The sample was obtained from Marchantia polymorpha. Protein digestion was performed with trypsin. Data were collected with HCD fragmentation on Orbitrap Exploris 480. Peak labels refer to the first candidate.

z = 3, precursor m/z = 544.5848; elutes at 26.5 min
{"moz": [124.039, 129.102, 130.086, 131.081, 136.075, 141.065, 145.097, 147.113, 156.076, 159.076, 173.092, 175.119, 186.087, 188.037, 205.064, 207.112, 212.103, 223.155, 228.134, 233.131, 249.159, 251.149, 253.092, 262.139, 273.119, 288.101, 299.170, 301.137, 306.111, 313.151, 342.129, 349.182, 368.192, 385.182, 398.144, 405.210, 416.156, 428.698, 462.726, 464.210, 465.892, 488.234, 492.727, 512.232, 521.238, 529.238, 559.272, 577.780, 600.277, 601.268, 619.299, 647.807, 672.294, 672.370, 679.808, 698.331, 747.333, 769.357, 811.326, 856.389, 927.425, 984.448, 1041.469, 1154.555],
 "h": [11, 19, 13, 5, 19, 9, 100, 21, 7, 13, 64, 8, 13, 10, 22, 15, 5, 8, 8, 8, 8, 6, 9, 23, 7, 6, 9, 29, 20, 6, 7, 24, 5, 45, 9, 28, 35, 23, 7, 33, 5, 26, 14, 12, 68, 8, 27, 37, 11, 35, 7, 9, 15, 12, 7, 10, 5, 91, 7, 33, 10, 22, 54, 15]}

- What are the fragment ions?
  175.12	y1 +R
349.18	y3 +SS
464.21	y4 +D
601.27	y5 +H
301.14	y5++
769.36	y7 +PA
385.18	y7++
856.39	y8 +S
428.70	y8++
927.43	y9 +A
984.45	y10 +G
492.73	y10++
1041.47	y11 +G
521.24	y11++
1154.56	y12 +L
577.78	y12++
679.81	y14++ +GM(ox)
173.09	b2 +TA
512.23	y11-H2O++
647.81	y14-CH4SO++
313.15	b4-H2O
145.10	a2
131.08	internal TG-CO
141.07	internal TG-H2O
159.08	internal TG
186.09	internal GGA
205.06	internal GM(ox)
228.13	internal LGG
253.09	internal HD
273.12	internal GGAS
288.10	internal TGM(ox)-H2O
299.17	internal LGGA
306.11	internal TGM(ox)

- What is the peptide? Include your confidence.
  {"TATGM(ox)LGGASPAHDSSR": "very strong, 99%"}

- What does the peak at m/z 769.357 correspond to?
  The peak at m/z 769.357 belongs to y7, i.e. the last 7 residues (PAHDSSR), charge 1+.

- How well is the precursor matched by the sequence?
  The calculated value is m/z 544.5863, and the resulting error is -2.7 ppm.

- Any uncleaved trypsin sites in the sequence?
  No missed sites.

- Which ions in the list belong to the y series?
  y1, y3, y4, y5, y7, y8, y9, y10, y11, y12 and y14.